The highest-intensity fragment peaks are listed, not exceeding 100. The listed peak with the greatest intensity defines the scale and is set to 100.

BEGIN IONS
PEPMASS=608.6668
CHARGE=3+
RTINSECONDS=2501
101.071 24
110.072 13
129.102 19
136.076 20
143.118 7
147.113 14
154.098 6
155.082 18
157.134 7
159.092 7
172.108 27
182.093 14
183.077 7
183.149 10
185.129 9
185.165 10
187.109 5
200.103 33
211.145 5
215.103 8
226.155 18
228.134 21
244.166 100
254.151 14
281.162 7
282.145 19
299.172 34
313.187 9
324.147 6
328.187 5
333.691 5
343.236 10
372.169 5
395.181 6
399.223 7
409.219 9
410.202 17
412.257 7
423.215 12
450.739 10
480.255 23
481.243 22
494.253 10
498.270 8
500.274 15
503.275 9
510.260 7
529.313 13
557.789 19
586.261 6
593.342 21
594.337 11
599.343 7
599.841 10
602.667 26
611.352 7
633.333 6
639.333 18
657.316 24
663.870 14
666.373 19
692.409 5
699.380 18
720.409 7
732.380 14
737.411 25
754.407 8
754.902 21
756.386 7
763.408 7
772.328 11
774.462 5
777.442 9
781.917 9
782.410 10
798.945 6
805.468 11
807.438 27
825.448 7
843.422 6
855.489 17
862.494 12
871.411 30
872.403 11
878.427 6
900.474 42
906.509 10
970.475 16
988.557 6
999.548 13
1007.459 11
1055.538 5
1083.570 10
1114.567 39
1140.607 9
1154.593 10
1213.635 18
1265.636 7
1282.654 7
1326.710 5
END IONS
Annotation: 101.071: a1 | 110.072: imm H | 129.102: y1-H2O | 136.076: imm Y | 147.113: y1 | 157.134: int(AL-CO) | 159.092: imm W | 172.108: a2 | 182.093: b2-H2O | 183.077: b2-NH3 | 185.129: int(AL) | 187.109: int(VD-CO) | 200.103: b2 | 215.103: int(VD) | 226.155: y2-H2O | 228.134: int(VQ) | 244.166: y2 | 281.162: b3-H2O | 282.145: b3-NH3 | 299.172: b3 | 313.187: int(QAL) | 324.147: int(HW) | 328.187: int(LVD) | 333.691: y5++ | 343.236: y3 | 372.169: int(YAH) | 395.181: int(AHW) | 399.223: int(ALVD) | 409.219: b4-H2O | 410.202: b4-NH3 | 412.257: int(VQAL) | 423.215: int(HWV) | 450.739: y7++ | 480.255: b5-H2O | 481.243: b5-NH3 | 494.253: int(AHWV) | 498.270: b5 | 500.274: y8++ | 529.313: y4 | 557.789: y9++ | 593.342: b6-H2O | 602.667: p-H2O+++ | 611.352: b6 | 639.333: b12-H2O++ | 663.870: y11++ | 666.373: y5 | 692.409: b7-H2O | 699.380: y12++ | 732.380: b13-H2O++ | 737.411: y6 | 754.407: y13-H2O++ | 754.902: y13-NH3++ | 763.408: y13++ | 781.917: b14-H2O++ | 782.410: b14-NH3++ | 807.438: b8-H2O | 825.448: b8 | 900.474: y7 | 906.509: b9-H2O | 999.548: y8 | 1114.567: y9 | 1140.607: b11-H2O | 1213.635: y10 | 1326.710: y11
Proposed sequence: QAVQALVDVYAHWVPK
Posterior probability: 99%
Could also be: none
Formula: C86H130N22O22
Monoisotopic mass: 1822.9730 Da
Explained intensity: 74%
Cleavages seen: 14 of 15
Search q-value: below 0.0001
Source protein: UDP-glucose 6-dehydrogenase (Celly_1354, F0RHE0)
Location: 191-206
Neutral mass: 1822.979 Da

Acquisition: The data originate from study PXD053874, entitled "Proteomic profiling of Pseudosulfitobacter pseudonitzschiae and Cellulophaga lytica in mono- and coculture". Species listed for the study: Cellulophaga lytica and Pseudosulfitobacter pseudonitzschiae. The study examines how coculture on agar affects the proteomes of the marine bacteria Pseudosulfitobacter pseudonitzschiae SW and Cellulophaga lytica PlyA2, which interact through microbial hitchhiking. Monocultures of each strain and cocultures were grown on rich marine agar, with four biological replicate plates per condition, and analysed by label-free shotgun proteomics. Recorded for this sample: material: cells from agar colonies; medium: RMAR agar (1.2% agar). Digestion of the proteins employed trypsin. Fragmentation was carried out by HCD, with Orbitrap Exploris 480 as the instrument.